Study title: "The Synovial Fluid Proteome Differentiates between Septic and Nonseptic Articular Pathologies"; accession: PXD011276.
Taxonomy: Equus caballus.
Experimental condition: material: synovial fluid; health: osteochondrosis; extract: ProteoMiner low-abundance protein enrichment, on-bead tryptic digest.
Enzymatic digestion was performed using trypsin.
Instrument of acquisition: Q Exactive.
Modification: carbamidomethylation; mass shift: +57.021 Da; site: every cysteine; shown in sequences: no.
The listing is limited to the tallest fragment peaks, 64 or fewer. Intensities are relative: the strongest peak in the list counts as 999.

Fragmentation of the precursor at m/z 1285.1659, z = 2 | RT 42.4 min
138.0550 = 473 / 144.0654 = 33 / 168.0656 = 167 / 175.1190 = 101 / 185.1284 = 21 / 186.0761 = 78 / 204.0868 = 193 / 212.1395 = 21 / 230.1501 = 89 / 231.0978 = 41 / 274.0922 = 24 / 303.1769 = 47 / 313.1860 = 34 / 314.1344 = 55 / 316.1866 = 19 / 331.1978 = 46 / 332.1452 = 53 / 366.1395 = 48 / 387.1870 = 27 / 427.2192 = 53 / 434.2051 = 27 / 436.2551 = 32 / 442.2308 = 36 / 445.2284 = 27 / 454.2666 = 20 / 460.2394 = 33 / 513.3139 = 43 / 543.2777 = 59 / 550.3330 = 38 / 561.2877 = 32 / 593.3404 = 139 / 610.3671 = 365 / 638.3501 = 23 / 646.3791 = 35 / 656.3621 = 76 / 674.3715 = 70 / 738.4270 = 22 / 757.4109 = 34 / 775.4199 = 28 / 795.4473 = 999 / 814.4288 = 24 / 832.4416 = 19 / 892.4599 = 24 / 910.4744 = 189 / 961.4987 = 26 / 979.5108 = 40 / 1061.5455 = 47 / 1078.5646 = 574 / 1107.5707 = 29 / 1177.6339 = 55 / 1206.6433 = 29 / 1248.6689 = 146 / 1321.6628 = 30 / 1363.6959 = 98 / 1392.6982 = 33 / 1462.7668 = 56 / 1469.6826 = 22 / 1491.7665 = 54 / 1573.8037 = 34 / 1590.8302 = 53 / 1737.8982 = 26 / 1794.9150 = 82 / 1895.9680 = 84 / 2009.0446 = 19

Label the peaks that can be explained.
175.1190  y1+
212.1395  b2-H2O+
230.1501  b2+
231.0978  internal-TE
303.1769  y2+
313.1860  b3-H2O+
314.1344  internal-TET-H2O
316.1866  internal-TIT
331.1978  b3+
332.1452  internal-TET
434.2051  internal-TGFQ
436.2551  internal-QPPI
442.2308  b4-H2O+
445.2284  internal-TETI
460.2394  b4+
513.3139  y4+
543.2777  b5-H2O+
561.2877  b5+
593.3404  y5-NH3+
610.3671  y5+
646.3791  a6+
656.3621  b6-H2O+
674.3715  b6+
738.4270  y6+
757.4109  b7-H2O+
775.4199  b7+
795.4473  y7+
814.4288  b8-H2O+
832.4416  b8+
910.4744  y8+
961.4987  b9-H2O+
979.5108  b9+
1061.5455  y10-NH3+
1078.5646  y10+
1107.5707  b10+
1177.6339  y11+
1206.6433  b11+
1248.6689  y12+
1321.6628  b12+
1363.6959  y13+
1392.6982  b13+
1462.7668  y14+
1491.7665  b14+
1573.8037  y15-NH3+
1590.8302  y15+
1737.8982  y16+
1794.9150  y17+
1895.9680  y18+
2009.0446  y19+

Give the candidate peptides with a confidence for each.
* TKTETITGFQVDAVPAN[Deamidated]GQPPIQR - 99%

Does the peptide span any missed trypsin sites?
The chain stayed uncut after K2, which makes 1.

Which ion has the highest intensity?
The signal at m/z 795.4473 is annotated y7+: the last 7 residues (GQPPIQR), charge 1+.